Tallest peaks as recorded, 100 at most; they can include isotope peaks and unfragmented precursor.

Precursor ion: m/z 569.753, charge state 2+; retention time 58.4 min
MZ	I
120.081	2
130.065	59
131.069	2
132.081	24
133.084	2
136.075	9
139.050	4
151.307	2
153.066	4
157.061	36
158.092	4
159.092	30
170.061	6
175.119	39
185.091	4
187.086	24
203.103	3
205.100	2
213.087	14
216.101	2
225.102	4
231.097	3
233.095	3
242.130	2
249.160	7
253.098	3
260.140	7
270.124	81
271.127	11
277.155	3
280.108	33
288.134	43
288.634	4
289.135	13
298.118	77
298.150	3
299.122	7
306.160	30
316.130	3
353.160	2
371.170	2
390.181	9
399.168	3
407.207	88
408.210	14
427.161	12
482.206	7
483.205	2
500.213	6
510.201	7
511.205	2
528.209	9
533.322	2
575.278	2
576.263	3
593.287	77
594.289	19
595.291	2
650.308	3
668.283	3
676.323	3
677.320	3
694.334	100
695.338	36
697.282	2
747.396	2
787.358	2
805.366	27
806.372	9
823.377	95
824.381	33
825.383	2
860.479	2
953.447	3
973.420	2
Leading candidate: EWETWTMR
Certainty: 0.99
Modified residues: none; Elemental formula: C51H71N13O15S; Calculated monoisotopic mass: 1137.4913 Da; Cleavages seen: 6 of 7; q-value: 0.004; Observed mass: 1137.491 Da; Residues whose order the peaks leave open: E1-W2
Marked peaks:
175.12,y1
306.16,y2
407.21,y3
593.29,y4
694.33,y5
823.38,y6
316.13,b2
158.09,y1-NH3
390.18,y3-NH3
575.28,y4-H2O
576.26,y4-NH3
676.32,y5-H2O
805.37,y6-H2O
298.12,b2-H2O
427.16,b3-H2O
528.21,b4-H2O
288.13,a2
203.10,ET-CO internal
205.10,TM-CO internal
213.09,ET-H2O internal
231.10,ET internal
233.10,TM internal
159.09,imm. W
289.14,a2 M+1
299.12,b2-H2O M+1
408.21,y3 M+1
594.29,y4 M+1
595.29,y4 M+2
695.34,y5 M+1
806.37,y6-H2O M+1
824.38,y6 M+1
825.38,y6 M+2

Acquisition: Recorded for this sample: organism: Medusavirus; material: purified virus particles; extract: whole virion proteins, tryptic digest; genome: AP018495. Digestion of the proteins employed trypsin. Recorded on Q Exactive Plus.